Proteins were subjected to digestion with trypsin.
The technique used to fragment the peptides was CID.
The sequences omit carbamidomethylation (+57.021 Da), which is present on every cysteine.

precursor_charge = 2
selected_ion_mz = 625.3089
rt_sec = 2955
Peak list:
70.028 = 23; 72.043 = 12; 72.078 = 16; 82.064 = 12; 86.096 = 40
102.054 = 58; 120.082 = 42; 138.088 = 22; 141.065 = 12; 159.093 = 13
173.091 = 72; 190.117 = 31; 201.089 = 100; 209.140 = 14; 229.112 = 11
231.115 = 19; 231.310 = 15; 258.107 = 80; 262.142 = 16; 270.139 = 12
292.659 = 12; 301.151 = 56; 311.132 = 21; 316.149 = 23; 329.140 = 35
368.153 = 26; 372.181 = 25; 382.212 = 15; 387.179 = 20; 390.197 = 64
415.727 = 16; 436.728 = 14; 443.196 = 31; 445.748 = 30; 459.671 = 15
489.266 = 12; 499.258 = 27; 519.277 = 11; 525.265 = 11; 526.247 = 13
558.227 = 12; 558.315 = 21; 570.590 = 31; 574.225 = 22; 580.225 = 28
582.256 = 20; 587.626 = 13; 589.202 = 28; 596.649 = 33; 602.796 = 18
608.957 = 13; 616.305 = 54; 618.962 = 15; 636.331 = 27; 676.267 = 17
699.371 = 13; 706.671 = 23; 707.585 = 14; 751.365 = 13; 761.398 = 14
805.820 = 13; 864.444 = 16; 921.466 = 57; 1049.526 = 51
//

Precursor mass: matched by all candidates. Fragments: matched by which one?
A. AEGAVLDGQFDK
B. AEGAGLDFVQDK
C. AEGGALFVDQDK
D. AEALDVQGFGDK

Answer: B

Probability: 99%
Fragment assignments:
m/z 262.14: y2+
m/z 390.20: y3+
m/z 489.27: y4+
m/z 636.33: y5+
m/z 751.37: y6+
m/z 864.44: y7+
m/z 921.47: y8+
m/z 1049.53: y10+
m/z 525.27: y10++
m/z 201.09: b2+
m/z 258.11: b3+
m/z 329.14: b4+
m/z 499.26: b6+
m/z 372.18: y3-H2O+
m/z 311.13: b4-H2O+
m/z 368.15: b5-H2O+
m/z 173.09: a2+
m/z 301.15: a4+
m/z 616.31: precursor-H2O++
m/z 72.08: imm. V
m/z 86.10: imm. L/I
m/z 102.05: imm. E
m/z 120.08: imm. F